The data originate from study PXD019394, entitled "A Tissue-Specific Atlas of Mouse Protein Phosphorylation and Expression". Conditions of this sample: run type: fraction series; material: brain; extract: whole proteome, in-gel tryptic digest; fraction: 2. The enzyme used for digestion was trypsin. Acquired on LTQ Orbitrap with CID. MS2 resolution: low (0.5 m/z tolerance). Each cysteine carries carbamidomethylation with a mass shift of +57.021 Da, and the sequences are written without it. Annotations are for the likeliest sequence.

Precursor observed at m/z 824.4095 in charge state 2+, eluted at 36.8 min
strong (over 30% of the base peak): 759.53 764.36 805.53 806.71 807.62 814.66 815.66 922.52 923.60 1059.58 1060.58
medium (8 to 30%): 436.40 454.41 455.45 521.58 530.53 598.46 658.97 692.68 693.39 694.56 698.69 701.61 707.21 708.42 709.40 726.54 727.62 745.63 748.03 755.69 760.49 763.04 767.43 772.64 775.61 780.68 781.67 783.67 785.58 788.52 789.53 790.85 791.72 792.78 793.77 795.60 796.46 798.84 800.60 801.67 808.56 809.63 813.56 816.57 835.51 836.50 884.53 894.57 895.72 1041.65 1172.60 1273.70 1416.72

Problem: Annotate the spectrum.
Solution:
  764.36 y7+
  835.51 y8+
  922.52 y9+
  1059.58 y10+
  530.53 y10++
  1172.60 y11+
  1273.70 y12+
  701.61 y13++
  726.54 b6+
  813.56 b7+
  884.53 b8+
  708.42 b6-H2O+
  1041.65 a10+ or y10-H2O+
  815.66 p-H2O++
  727.62 b6+ 13C
  836.50 y8+ 13C
  923.60 y9+ 13C
  1060.58 y10+ 13C

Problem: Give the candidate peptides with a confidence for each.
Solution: VFQTLHSAGQSSMVR
Confidence in the match: 90%
Other candidates: none

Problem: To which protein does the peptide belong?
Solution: Huntingtin (Htt, P42859), residues 2996 to 3010.

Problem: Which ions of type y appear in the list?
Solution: y7, y8, y9, y10, y11, y12 and y13.